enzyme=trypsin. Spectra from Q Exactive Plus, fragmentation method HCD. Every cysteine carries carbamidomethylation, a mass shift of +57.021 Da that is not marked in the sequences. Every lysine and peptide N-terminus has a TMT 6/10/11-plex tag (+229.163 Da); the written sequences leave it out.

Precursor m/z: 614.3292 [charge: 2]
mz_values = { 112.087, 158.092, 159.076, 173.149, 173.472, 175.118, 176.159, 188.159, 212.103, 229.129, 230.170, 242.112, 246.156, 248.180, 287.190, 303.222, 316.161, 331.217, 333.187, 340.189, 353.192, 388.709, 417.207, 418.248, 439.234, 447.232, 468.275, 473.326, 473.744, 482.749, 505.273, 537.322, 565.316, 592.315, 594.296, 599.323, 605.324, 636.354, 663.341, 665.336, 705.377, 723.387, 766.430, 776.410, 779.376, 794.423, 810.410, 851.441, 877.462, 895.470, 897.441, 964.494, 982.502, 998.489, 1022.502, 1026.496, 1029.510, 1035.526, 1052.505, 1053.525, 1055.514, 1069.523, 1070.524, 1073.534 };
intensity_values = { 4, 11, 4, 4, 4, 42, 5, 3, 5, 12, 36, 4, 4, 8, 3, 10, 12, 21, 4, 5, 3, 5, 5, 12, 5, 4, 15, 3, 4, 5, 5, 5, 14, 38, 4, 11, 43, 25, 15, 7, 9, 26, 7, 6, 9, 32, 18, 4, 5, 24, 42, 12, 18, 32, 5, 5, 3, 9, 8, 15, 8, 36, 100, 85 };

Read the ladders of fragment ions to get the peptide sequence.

The precursor m/z of 614.3292 at charge 2+ translates to a neutral mass of 1226.644 Da.

Start at 19.018 (water plus a proton) and follow the y series from the C-terminus:
y1 175.118: +156.100 = R
y2 246.156: +71.038 = A
y3 333.187: +87.031 = S
y5 505.273: +172.086 = a mass that would fit A + T
y7 663.341: +158.068 = a mass that would fit A + S, or G + T
y8 810.410: +147.069 = F
y9 897.441: +87.031 = S
The whole peptide (MH+) lies 330.21 above the last y ion, matching T with the terminal +229.16

We read the b series from the N-terminus, starting from a proton (1.007):
b1 331.217: +330.210 = T with the terminal +229.16
b2 418.248: +87.031 = S
b3 565.316: +147.068 = F
b4 636.354: +71.038 = A
b5 723.387: +87.033 = S
b6 794.423: +71.036 = A
b7 895.470: +101.047 = T
b8 982.502: +87.032 = S
Last b ion to whole peptide (MH+, less water): 227.14 = a mass that would fit A + R, or L/I + N, or Q + V

Record: peptide TSFASATSAR, matched; mass 1226.646 Da, calculated.

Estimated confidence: 0.99
Fragment annotation: 112.087 -> immonium R-NH3; 158.092 -> y1-NH3+; 159.076 -> internal AS; 175.118 -> y1+; 229.129 -> y2-NH3+; 230.170 -> cleaved tag; 246.156 -> y2+; 303.222 -> a1+; 316.161 -> y3-NH3+; 331.217 -> b1+; 333.187 -> y3+; 417.207 -> y4-NH3+; 418.248 -> b2+; 505.273 -> y5+; 537.322 -> a3+; 565.316 -> b3+; 605.324 -> parent-H2O++; 636.354 -> b4+; 663.341 -> y7+; 705.377 -> b5-H2O+; 723.387 -> b5+; 766.430 -> a6+; 776.410 -> b6-H2O+; 794.423 -> b6+; 810.410 -> y8+; 877.462 -> b7-H2O+; 895.470 -> b7+; 897.441 -> y9+; 964.494 -> b8-H2O+; 982.502 -> b8+; 1035.526 -> b9-H2O+